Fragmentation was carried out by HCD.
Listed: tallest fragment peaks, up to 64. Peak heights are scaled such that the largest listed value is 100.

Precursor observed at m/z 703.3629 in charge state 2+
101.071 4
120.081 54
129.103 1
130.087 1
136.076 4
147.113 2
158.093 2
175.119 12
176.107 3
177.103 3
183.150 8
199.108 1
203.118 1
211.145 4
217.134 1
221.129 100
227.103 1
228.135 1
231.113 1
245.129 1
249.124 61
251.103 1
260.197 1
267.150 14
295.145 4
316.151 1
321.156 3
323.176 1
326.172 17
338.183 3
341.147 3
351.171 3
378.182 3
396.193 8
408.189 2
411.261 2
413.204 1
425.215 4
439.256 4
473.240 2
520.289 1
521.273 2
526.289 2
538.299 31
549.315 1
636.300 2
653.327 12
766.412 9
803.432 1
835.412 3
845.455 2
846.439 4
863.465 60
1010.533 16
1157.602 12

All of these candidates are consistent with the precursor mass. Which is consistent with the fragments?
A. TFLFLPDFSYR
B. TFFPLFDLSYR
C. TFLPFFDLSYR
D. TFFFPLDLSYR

Which one? D, TFFFPLDLSYR. Series b and y, matched ions: 5 for A, 9 for B, 7 for C and 11 for D.

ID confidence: near certain
Interpreted peaks: 120.081 -> F immonium; 136.076 -> Y immonium; 158.093 -> y1-NH3; 175.119 -> y1; 183.150 -> PL-CO internal; 211.145 -> PL internal; 217.134 -> FP-CO internal; 221.129 -> a2; 231.113 -> b2-H2O; 245.129 -> FP internal; 249.124 -> b2; 251.103 -> SY internal; 267.150 -> FF-CO internal; 295.145 -> FF internal; 316.151 -> DLS internal; 321.156 -> y2-NH3; 326.172 -> PLD internal; 338.183 -> y2; 378.182 -> b3-H2O; 396.193 -> b3; 408.189 -> y3-NH3; 425.215 -> y3; 439.256 -> PLDL internal; 473.240 -> FPLD internal; 520.289 -> y4-H2O; 521.273 -> y4-NH3; 526.289 -> PLDLS internal; 538.299 -> y4; 636.300 -> y5-NH3; 653.327 -> y5; 766.412 -> y6; 845.455 -> y7-H2O; 846.439 -> y7-NH3; 863.465 -> y7; 1010.533 -> y8; 1157.602 -> y9